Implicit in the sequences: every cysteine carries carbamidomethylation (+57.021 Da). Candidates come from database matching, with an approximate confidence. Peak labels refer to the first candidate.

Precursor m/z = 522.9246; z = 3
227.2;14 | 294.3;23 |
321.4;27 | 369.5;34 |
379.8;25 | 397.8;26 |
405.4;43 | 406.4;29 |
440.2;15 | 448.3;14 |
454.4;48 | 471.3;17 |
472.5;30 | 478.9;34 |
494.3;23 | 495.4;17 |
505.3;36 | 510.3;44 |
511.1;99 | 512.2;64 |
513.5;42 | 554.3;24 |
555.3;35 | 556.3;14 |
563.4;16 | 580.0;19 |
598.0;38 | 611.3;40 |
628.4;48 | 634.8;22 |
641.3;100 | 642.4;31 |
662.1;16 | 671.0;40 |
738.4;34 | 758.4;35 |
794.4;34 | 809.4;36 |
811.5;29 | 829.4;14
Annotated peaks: 294.3 y2+, 510.3 y4+, 611.3 y5+, 758.4 y6+, 379.8 y6++, 829.4 y7+, 738.4 b6+, 369.5 b6++, 809.4 b7+, 405.4 b7++, 478.9 b8++, 580.0 b10++, 811.5 y7-H2O+, 494.3 b4-H2O+
Sequence: HNFLPEAFTTDFK
How sure: 99%
PTMs: none
Chemical formula: C74H103N17O21
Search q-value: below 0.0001
Organism: Magallana gigas
Precursor neutral mass: 1565.752 Da
Residues the ladder does not order: H1-E6, F12-K13

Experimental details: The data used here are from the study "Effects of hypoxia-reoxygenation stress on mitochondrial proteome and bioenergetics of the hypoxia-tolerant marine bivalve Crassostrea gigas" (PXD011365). Taxonomy: Magallana gigas. Conditions of this sample: material: gill mitochondria; extract: phosphoprotein-enriched mitochondrial proteins. The proteins underwent trypsin digestion. Fragment masses are of low resolution, good to about 0.5 m/z.